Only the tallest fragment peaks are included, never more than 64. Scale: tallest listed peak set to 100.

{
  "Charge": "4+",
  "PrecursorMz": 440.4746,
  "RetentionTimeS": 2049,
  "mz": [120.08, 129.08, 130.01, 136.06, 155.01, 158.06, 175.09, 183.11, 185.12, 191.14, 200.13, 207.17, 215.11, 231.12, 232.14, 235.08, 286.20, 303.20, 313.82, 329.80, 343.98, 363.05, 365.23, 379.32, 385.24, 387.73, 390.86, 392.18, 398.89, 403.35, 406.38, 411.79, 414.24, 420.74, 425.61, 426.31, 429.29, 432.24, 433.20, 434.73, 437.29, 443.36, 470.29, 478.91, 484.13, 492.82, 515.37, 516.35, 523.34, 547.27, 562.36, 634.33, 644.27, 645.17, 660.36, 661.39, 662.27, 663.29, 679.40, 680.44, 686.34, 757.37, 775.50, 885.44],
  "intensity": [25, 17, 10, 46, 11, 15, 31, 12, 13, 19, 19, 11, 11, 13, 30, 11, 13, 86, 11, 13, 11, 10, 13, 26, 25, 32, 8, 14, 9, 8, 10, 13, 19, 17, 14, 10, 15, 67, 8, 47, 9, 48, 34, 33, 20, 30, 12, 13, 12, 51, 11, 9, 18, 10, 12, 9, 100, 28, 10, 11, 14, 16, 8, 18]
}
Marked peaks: y6 (662.27) | y3 (303.20) | y4 (432.24) | y5 (547.27) | b8^2 (443.36) | imm. Y (136.06) | y1 (175.09) | b9^2 (492.82) | y2 (232.14) | y6 iso1 (663.29) | b7^2 (379.32) | y4-18 (414.24) | y6-18 (644.27) | b8 (885.44) | b7 (757.37) | y1-17 (158.06) | b4-18 (392.18) | b6 (686.34) | y3-17 (286.20) | b5 (523.34) | y2-17 (215.11) | y6-18 iso1 (645.17) | y7 (775.50) | y4 iso1 (433.20)
Matches:
1) SGKHIYAQVIDDEAGR: very strong, 99%
Modified residues: none | Molecular formula: C75H119N23O26 | Calculated monoisotopic mass: 1757.8697 Da | Intensity explained: 54% | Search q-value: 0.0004 | Observed mass: 1757.869 Da | Order taken from the database: S1-I5

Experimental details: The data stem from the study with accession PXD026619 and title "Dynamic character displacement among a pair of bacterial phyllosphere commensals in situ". Species in the dataset: Rhizobium sp. Leaf68 and Sphingomonas sp. Leaf257. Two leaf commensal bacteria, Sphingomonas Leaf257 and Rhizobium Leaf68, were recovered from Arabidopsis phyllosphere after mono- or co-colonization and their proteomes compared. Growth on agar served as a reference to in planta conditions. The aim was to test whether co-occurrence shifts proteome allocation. The protease here was trypsin. Peptides were fragmented with HCD and the spectra were recorded on Orbitrap Fusion. Low-resolution MS/MS; allow 0.5 m/z on fragment masses.